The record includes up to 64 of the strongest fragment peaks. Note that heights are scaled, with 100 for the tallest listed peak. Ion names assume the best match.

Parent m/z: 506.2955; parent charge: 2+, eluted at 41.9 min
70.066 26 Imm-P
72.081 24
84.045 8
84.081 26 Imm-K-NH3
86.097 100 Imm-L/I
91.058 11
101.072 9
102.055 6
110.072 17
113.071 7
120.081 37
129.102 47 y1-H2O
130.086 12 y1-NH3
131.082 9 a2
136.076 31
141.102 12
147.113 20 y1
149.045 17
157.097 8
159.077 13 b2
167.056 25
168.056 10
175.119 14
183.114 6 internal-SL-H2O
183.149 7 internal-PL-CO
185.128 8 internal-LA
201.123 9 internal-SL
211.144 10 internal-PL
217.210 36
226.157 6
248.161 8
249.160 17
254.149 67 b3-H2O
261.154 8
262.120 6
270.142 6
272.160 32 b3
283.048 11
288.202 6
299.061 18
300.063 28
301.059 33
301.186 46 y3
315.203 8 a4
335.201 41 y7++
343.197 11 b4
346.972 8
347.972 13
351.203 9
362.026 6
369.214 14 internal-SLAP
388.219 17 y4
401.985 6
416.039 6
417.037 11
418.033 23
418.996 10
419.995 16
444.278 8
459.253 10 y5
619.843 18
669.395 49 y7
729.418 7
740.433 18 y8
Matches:
1. ASLAPLASPGK [0.99]
Precursor error: +0.4 ppm | Share of listed intensity explained: 52% | Cleavages seen: 7 of 10 | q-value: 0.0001 | From protein: Rab11 family-interacting protein 5 (Rab11fip5, Q6ZQ33) | Position in protein: 654-664 | Measured neutral mass: 1010.576 Da | Order not fixed by the main ion series: A1-S2, P5-L6, P9-G10

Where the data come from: The sample derives from Mus musculus. The sample: strain: NRAS-mutated mouse melanoma cells; material: cultured melanoma cells; medium: HAM F-12 with 10% fetal bovine serum; extract: anti-ARAF immunoprecipitation, on-bead tryptic digest. Proteolysis was carried out with trypsin. Fragmentation: HCD; instrument: Q Exactive HF-X.